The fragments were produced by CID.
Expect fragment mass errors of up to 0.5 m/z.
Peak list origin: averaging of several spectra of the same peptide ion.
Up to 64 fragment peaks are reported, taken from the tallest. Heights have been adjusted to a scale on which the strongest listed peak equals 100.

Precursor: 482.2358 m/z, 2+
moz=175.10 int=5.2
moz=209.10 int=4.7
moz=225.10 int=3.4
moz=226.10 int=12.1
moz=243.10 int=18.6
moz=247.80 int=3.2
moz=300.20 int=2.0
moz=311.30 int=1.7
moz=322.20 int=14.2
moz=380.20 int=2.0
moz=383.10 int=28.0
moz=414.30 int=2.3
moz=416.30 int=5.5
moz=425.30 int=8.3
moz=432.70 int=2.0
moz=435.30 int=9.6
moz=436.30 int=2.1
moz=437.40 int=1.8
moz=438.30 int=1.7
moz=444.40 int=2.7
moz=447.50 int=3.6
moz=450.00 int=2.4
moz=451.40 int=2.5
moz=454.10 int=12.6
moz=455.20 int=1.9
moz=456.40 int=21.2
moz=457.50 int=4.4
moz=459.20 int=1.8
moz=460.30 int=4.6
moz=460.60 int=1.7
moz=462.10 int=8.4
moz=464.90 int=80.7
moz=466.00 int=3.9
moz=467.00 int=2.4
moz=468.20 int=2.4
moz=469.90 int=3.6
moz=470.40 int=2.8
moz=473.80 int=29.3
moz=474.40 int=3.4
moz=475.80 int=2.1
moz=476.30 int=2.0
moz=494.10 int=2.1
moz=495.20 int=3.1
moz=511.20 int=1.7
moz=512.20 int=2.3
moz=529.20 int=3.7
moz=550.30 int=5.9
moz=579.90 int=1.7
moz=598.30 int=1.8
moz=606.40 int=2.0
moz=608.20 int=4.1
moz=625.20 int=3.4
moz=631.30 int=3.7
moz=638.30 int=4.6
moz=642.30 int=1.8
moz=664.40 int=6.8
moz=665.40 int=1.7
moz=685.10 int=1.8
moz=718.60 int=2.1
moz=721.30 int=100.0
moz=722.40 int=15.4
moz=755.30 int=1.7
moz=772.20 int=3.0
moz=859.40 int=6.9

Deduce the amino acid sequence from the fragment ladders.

The 2+ precursor ion, m/z 482.2358, has neutral mass 962.457 Da.

With water plus a proton (19.018) as the starting point, the y ladder from the C-terminus reads:
y1 175.10: +156.08 = R
y2 322.20: +147.10 = F
y3 435.30: +113.10 = L/I
y4 550.30: +115.00 = D
y5 664.40: +114.10 = N
y6 721.30: +56.90 = G
Whole peptide (MH+) minus the last y ion: 242.16 = a gap consistent with E + L/I, or K/Q + N

Beginning at a proton (1.007), read the b ions from the N-terminus:
b2 243.10: +242.09 = a gap consistent with E + L/I, or K/Q + N
b4 414.30: +171.20 = a gap consistent with G + N
b5 529.20: +114.90 = D
b6 642.30: +113.10 = L/I
Beyond the last b ion, up to the whole peptide (MH+, less water): 303.15 = a gap consistent with F + R, or M(+15.99) + R

Partial sequence: <gap 242.09>GNDLFR. I and L are not distinguished.

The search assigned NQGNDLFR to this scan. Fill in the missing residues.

The gap of 242.09 is NQ, calculated 242.102.
The whole peptide comes to 962.457 Da, against 962.457 measured.

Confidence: 99%
Labelled peaks: [(721.30, "y6"), (243.10, "b2"), (722.40, "y6 isotope"), (322.20, "y2"), (226.10, "b2-NH3"), (435.30, "y3"), (425.30, "y7 2+"), (664.40, "y5"), (550.30, "y4"), (175.10, "y1"), (529.20, "b5"), (225.10, "b2-H2O"), (625.20, "b6-NH3"), (414.30, "b4"), (512.20, "b5-NH3"), (436.30, "y3 isotope"), (642.30, "b6"), (665.40, "y5 isotope")]